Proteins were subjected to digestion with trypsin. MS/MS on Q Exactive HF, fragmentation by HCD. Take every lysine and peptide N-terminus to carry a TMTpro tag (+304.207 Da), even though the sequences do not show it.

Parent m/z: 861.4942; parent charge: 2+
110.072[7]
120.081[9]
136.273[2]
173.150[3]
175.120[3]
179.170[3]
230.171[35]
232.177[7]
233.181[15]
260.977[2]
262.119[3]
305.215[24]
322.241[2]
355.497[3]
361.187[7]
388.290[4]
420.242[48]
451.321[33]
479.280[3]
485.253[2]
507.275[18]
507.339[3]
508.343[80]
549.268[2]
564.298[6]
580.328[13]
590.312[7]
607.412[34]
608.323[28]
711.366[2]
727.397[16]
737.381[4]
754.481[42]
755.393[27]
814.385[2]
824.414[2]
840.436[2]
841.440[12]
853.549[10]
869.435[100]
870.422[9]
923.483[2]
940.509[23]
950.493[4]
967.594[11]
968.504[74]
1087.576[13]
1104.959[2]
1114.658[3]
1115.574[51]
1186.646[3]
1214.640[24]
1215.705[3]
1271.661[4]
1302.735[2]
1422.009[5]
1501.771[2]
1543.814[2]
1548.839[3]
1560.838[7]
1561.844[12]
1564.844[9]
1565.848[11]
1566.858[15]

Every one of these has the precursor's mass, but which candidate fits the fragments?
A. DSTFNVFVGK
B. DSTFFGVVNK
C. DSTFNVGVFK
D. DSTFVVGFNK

A fits best. The number of matched b and y ions is 18 for A, 10 for B, 14 for C and 10 for D.

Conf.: very high
Fragment assignments:
y1 +K 451.321
y2 +G 508.343
y3 +V 607.412
y4 +F 754.481
y5 +V 853.549
y6 +N 967.594
y7 +F 1114.658
y8 +T 1215.705
y9 +S 1302.735
b1 +D 420.242
b2 +S 507.275
b3 +T 608.323
b4 +F 755.393
b5 +N 869.435
b6 +V 968.504
b7 +F 1115.574
b8 +V 1214.640
b9 +G 1271.661
b3-H2O 590.312
b4-H2O 737.381
b6-H2O 950.493
a2 479.280
a3 580.328
a4 727.397
a5 841.440
a6 940.509
a7 1087.576
a8 1186.646
internal FN 262.119
internal FNV 361.187
imm. F 120.081
intact tag 305.215